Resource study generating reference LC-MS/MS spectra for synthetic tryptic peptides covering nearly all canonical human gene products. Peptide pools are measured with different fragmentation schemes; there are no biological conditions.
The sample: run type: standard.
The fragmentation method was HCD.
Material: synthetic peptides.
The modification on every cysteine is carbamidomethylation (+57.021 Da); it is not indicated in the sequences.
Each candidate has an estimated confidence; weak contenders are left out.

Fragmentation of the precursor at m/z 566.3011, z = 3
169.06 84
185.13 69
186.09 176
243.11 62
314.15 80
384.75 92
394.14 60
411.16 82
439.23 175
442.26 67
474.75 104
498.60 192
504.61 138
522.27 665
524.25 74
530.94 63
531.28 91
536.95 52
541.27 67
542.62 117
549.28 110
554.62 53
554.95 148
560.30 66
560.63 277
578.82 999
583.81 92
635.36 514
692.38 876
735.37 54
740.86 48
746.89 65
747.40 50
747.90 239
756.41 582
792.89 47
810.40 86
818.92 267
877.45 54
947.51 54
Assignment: ANQNLICDNLLPRR - 0.99
PTMs: only the fixed ones
Theoretical neutral mass: 1695.8839 Da
Observed mass: 1695.881 Da
Order not fixed by the main ion series: N9-R14
Peak identities: 384.75 y6++ | 442.26 y7++ | 522.27 y8++ | 578.82 y9++ | 635.36 y10++ | 692.38 y11++ | 756.41 y12++ | 504.61 y12+++ | 542.62 y13+++ | 186.09 b2 | 314.15 b3 | 541.27 b5 | 747.40 y12-H2O++ | 747.90 y12-NH3++ | 169.06 b2-NH3 | 411.16 b4-NH3 | 524.25 b5-NH3 | 560.30 precursor-H2O+++ | 560.63 precursor-NH3+++ | 243.11 internal NQ